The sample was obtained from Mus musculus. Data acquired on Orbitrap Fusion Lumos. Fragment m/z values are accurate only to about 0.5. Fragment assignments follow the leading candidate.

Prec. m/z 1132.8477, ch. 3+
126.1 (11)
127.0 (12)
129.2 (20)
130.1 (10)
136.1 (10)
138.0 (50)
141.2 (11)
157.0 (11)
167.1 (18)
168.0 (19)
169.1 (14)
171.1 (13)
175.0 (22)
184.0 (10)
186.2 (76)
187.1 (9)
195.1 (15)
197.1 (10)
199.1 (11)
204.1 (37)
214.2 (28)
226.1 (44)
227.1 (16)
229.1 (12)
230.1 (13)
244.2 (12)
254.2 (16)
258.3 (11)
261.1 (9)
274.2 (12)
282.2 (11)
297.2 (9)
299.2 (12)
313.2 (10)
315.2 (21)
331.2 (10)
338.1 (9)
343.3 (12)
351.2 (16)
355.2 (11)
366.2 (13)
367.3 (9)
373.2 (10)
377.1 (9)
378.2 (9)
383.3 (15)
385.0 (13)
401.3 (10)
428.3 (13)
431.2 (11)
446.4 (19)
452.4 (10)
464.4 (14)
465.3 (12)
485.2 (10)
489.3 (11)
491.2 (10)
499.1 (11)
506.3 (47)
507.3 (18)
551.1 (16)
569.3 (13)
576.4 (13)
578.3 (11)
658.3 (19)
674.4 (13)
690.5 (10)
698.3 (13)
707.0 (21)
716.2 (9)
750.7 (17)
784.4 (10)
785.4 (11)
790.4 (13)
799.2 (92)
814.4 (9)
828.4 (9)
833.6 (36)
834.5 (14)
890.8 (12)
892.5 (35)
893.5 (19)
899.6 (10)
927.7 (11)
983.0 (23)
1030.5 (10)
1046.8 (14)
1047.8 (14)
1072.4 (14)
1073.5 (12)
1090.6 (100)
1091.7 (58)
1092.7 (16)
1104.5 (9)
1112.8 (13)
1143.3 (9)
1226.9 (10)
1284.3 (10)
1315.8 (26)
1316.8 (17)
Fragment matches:
175.0	y_1 +R
274.2	y_2 +V
138.0	y_2²⁺
506.3	y_4 +MT
892.5	y_8
1090.6	y_10 +PT
1315.8	y_12 +PK
790.4	y_14²⁺ +PS[+79.9663]
214.2	b_2 +NV
489.3	y_4-NH3
569.3	b_6-NH3
186.2	a_2
833.6	y_16-H3PO4²⁺ or y_15²⁺
507.3	y_4+i
893.5	y_8+i
1091.7	y_10+i
1316.8	y_12+i
Shortlist:
  NVGNNSFNDIMEANLPSPS[+79.9663]PKPTPSSDMTVR [possible]
  NVGNNSFNDIMEANLPS[+79.9663]PSPKPTPSSDMTVR [possible]
Protein: Arf-GAP with SH3 domain, ANK repeat and PH domain-containing protein 1 (Asap1, Q9QWY8)
Precursor neutral mass: 3395.521 Da